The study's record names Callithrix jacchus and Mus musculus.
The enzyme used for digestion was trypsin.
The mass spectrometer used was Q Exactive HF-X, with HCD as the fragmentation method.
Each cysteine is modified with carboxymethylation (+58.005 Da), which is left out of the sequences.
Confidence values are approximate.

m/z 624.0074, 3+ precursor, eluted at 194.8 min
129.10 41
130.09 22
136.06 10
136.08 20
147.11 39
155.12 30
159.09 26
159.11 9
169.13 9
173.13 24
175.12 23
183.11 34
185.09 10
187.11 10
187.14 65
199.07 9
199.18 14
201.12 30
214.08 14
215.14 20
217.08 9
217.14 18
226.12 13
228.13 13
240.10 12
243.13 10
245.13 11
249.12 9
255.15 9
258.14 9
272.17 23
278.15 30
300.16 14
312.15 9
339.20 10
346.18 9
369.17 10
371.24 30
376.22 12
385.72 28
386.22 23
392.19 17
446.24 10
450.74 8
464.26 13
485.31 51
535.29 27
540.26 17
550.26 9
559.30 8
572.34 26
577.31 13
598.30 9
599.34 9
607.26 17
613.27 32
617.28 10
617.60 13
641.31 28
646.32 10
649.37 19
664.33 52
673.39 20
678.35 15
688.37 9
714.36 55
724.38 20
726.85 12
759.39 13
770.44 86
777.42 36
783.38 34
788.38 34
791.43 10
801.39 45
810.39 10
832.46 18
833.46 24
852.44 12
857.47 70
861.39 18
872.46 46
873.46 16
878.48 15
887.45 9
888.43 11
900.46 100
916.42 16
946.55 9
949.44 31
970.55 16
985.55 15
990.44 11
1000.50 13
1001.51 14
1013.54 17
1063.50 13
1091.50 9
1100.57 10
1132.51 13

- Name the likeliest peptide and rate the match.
  * MERPSISVISPTSPGALK: high, 99%

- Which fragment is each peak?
  900.46 = b8, 770.44 = y8, 857.47 = y9, 714.36 = b6, 485.31 = y5, 872.46 = a8, 801.39 = b7, 129.10 = y1-H2O, 147.11 = y1, 783.38 = b7-H2O, 385.72 = y8^2+, 572.34 = y6, 130.09 = y1-NH3, 673.39 = y7, 1013.54 = b9, 392.19 = b7-H2O^2+, 970.55 = y10, 985.55 = a9, 226.12 = int(PGA), 1100.57 = b10, 339.20 = int(PGAL), 450.74 = b8^2+

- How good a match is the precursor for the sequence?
  Expected m/z 624.0083; deviation -1.4 ppm.

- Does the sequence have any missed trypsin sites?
  No site was missed.